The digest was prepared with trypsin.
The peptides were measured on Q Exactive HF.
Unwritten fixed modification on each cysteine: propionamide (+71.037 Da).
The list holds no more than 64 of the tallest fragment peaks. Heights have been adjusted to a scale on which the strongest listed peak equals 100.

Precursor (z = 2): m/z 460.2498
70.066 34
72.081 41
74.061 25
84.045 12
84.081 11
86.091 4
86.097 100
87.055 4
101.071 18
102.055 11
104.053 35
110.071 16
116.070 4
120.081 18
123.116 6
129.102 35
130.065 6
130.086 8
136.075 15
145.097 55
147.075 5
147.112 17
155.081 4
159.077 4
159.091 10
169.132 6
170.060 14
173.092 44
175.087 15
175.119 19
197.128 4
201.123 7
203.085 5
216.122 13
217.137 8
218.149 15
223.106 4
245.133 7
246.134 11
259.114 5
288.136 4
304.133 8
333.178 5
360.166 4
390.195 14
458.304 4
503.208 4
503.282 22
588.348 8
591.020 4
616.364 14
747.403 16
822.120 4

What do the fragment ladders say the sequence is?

Neutral precursor mass: 918.485 Da, from m/z 460.2498 at charge 2+.

Start at 19.018 (water plus a proton) and follow the y series from the C-terminus:
y1 147.112: +128.094 = K
y2 218.149: +71.037 = A
y3 333.178: +115.029 = D
y4 390.195: +57.017 = G
y5 503.282: +113.087 = L/I
y6 616.364: +113.082 = L/I
y7 747.403: +131.039 = M
Mass difference, last y ion to MH+: 172.09 = a gap (could be A + T, in either order)

Reading from the N-terminal end, the b series starts at a proton (1.007):
b2 173.092: +172.085 = a gap (could be A + T, in either order)
b3 304.133: +131.041 = M

From these steps alone: (172.085 Da)MLLGDAK. Any L could be I.

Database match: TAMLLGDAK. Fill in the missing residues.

172.085 = TA (calculated 172.085)
Its calculated mass is 918.484 Da, and the precursor gives 918.485.

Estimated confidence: 99%
Identified fragments: L/I immonium (86.10); a2 (145.10); b2 (173.09); y1-H2O (129.10); M immonium (104.05); a1 (74.06); y5 (503.28); y1 (147.11); y7 (747.40); y2 (218.15); y4 (390.20); y6 (616.36); K-NH3 immonium (84.08); internal ML-CO (217.14); y1-NH3 (130.09); b3 (304.13); y2-NH3 (201.12); internal ML (245.13); y3 (333.18); internal AM (203.09); b2-H2O (155.08)